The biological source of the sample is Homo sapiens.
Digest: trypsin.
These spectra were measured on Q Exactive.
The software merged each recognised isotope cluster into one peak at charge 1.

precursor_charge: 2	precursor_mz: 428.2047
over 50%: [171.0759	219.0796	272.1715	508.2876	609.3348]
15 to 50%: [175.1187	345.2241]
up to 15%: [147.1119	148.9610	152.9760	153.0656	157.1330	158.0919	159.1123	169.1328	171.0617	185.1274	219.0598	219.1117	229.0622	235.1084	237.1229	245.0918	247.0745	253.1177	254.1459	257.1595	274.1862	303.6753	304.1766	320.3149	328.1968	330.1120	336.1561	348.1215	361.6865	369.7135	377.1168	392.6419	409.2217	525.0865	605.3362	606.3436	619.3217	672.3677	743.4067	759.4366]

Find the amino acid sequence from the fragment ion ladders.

Neutral mass 854.395 Da (precursor m/z 428.2047, 2+).

y series, C-terminal end first, starting from the mass of water plus a proton (19.018):
y1 175.1187: +156.1009 = R
y2 274.1862: +99.0675 = V
y3 345.2241: +71.0379 = A
y4 508.2876: +163.0635 = Y
y5 609.3348: +101.0472 = T
Delta mass, final y ion to intact peptide (MH+): 246.07 = a gap that may be D + M (this step gives no order)

Beginning at a proton (1.007), read the b ions from the N-terminus:
b2 247.0745: +246.0672 = a gap that may be D + M (this step gives no order)
b3 348.1215: +101.0470 = T

That gives (246.0672 Da)TYAVR; these steps do not settle the rest.

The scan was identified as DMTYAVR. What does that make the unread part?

- DM: calculated 246.067, observed 246.0672
Total: 854.396 Da calculated, 854.395 Da from the precursor.

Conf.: 99%
Interpreted peaks:
609.3348: y5+
508.2876: y4+
219.0796: a2+
345.2241: y3+
175.1187: y1+
247.0745: b2+
257.1595: y2-NH3+
274.1862: y2+
158.0919: y1-NH3+
330.1120: b3-H2O+
328.1968: y3-NH3+
336.1561: internal TYA
348.1215: b3+
361.6865: y6-H2O++
229.0622: b2-H2O+
235.1084: internal YA